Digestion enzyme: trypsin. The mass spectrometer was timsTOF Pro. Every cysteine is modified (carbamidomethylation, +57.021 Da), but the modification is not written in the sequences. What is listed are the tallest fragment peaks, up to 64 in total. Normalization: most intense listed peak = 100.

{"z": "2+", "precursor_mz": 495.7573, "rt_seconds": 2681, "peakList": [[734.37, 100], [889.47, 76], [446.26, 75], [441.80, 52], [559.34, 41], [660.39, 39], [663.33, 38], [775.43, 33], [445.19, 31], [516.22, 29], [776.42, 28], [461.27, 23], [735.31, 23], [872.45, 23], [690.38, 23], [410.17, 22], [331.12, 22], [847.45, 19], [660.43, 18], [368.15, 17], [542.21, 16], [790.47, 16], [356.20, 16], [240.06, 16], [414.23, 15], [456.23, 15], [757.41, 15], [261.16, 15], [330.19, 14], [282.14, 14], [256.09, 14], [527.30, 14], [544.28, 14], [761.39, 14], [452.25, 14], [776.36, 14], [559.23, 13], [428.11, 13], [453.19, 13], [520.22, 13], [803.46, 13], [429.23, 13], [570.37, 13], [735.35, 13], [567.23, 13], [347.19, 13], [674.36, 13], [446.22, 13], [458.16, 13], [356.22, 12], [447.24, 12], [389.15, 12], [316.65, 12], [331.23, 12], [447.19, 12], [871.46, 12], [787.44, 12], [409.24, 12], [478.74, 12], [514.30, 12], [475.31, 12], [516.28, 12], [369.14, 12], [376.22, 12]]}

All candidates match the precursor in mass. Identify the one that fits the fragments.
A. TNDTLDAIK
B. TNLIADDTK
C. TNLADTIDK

Option A.

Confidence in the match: 99%
Fragment assignments:
b(3) 331.12
y(3) 331.23
y(4)-NH3 429.23
internal-DTLD 445.19
y(4) 446.26
y(5) 559.34
y(6) 660.39
y(7)-H2O 757.41
y(7) 775.43
y(8)-H2O 871.46
y(8)-NH3 872.45
y(8) 889.47